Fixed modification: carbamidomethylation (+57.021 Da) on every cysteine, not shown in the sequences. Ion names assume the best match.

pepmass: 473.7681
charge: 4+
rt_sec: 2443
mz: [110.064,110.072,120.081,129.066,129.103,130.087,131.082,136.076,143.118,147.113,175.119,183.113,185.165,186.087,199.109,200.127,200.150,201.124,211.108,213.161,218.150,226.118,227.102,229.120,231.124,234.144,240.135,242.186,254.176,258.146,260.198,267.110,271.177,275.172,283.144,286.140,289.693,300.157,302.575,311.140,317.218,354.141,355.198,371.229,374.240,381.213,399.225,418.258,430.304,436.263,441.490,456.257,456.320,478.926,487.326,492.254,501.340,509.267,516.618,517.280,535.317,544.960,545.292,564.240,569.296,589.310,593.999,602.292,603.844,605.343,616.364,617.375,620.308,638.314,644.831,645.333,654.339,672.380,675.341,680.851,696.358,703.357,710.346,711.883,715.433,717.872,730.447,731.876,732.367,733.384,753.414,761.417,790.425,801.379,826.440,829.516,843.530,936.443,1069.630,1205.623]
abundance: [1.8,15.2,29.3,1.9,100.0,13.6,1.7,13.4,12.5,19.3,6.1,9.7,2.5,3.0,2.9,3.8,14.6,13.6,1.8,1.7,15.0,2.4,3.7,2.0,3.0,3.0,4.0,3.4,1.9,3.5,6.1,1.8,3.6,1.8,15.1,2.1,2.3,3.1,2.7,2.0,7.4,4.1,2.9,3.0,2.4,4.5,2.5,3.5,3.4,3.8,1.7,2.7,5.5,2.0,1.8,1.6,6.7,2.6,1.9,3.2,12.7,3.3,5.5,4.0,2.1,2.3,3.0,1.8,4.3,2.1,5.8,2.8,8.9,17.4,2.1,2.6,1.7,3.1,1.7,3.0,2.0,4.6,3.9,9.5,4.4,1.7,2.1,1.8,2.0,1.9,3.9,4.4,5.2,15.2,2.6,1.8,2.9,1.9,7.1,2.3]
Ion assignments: imm. H 110.072; y1-H2O 129.103; y1-NH3 130.087; y1 147.113; y2-NH3 201.124; y2 218.150; b2 242.186; int VDA 286.140; int DAL 300.157; y3 317.218; int SEH 354.141; int PEK 355.198; b3 371.229; y14++++ 381.213; int VDAL 399.225; y4 430.304; int HPEK 492.254; y5 501.340; y10++ 535.317; int PEKVD 569.296; b10++ 589.310; y11++ 603.844; y6 616.364; b12++ 696.358; y13++ 711.883; y7 715.433; b13++ 731.876; y14++ 761.417; y8 843.530; y10 1069.630
Candidate sequences:
1. LKEVSEHPEKVDALVAK | 99%
Formula: C84H142N22O27
Calculated monoisotopic mass: 1891.0415 Da
Intensity explained: 48%
Protein match: 12 kDa hemolymph protein c (Q7YWD6)
Protein positions: 86-102
Precursor neutral mass: 1891.043 Da
Residues the ladder does not order: L1-K2, S5-E6, P8-E9

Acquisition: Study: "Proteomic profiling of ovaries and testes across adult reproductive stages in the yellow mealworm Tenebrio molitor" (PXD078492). Sample organism: Tenebrio molitor. Sample conditions: material: ovary; time: 1 days post-eclosion. Enzymatic digestion was performed using trypsin. Data were collected with HCD fragmentation on Q Exactive HF.